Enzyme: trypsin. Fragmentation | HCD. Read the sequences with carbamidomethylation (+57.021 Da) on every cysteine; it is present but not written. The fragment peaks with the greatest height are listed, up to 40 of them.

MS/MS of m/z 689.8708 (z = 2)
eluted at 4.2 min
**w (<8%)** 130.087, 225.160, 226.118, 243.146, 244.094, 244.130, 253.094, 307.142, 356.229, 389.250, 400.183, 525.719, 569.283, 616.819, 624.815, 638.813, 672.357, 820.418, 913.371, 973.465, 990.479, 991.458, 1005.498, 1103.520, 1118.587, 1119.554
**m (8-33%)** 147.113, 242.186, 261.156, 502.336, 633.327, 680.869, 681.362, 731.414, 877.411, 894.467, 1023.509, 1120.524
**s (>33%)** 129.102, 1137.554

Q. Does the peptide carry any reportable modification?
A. None.

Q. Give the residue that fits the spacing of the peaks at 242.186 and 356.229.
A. A residue mass of 114.043, that of asparagine (N), matches the observed gap of 114.043.

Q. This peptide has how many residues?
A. Its length is 11 residues.

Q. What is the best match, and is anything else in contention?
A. LKNEYNDLKNK (secure)

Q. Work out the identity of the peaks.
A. y1-H2O = 129.102; y1-NH3 = 130.087; y1 = 147.113; b2-NH3 = 225.160; b2 = 242.186; y2-H2O = 243.146; NE internal = 244.094; y2-NH3 = 244.130; y2 = 261.156; b3 = 356.229; y3 = 389.250; y4 = 502.336; y9++ = 569.283; b10++ = 616.819; y10-NH3++ = 624.815; y10++ = 633.327; precursor-H2O++ = 680.869; precursor-NH3++ = 681.362; b7 = 877.411; y7 = 894.467; b8-NH3 = 973.465; y8-H2O = 1005.498; y8 = 1023.509; b9 = 1118.587; y9-H2O = 1119.554; y9-NH3 = 1120.524; y9 = 1137.554

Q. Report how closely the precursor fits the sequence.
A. The calculated m/z equals 689.8699; accordingly, the error equals +1.3 ppm.

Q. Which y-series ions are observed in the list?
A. y1, y2, y3, y4, y7, y8, y9 and y10.